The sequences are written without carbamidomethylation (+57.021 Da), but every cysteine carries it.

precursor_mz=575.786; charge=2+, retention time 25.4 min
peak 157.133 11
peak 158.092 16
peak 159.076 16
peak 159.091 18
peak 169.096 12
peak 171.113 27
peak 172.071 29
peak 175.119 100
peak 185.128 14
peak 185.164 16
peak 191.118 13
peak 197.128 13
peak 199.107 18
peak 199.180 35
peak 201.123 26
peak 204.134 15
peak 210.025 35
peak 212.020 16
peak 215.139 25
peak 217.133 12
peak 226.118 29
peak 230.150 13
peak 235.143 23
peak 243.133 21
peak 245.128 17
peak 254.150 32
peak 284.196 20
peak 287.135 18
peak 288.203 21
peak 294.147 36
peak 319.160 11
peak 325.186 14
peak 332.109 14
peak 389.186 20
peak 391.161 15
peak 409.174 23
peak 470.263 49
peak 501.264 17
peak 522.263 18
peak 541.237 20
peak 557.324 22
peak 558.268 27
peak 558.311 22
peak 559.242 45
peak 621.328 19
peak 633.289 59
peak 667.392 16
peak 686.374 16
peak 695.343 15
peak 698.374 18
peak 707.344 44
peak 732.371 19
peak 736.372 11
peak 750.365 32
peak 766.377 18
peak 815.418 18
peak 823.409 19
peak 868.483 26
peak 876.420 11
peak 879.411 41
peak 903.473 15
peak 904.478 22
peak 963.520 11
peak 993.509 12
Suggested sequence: GTLEEVIDM[+15.9949]K
P(correct): 99%
Alternatives: none found
Modifications: oxidation on M9
Molecular formula: C48H83N11O19S
Calculated mass: 1149.5587 Da
Matched intensity: 19%
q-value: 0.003
Order not fixed by the main ion series: G1-T2, M9-K10
Ion assignments: y2 = 294.147, y3 = 409.174, y4 = 522.263, y5 = 621.328, y6 = 750.365, y7 = 879.411, b2 = 159.076, y2-CH4SO = 230.150, y3-H2O = 391.161, y6-CH4SO = 686.374, y7-CH4SO = 815.418, b3-H2O = 254.150

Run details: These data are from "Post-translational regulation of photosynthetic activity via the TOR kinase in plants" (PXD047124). The sample was taken from Nicotiana benthamiana. Recorded for this sample: material: leaf; treatment: biotin labelling; time: 2 h; extract: streptavidin enrichment of biotinylated proteins. enzyme=trypsin. For these measurements the instrument was Q Exactive and fragmentation was done by HCD.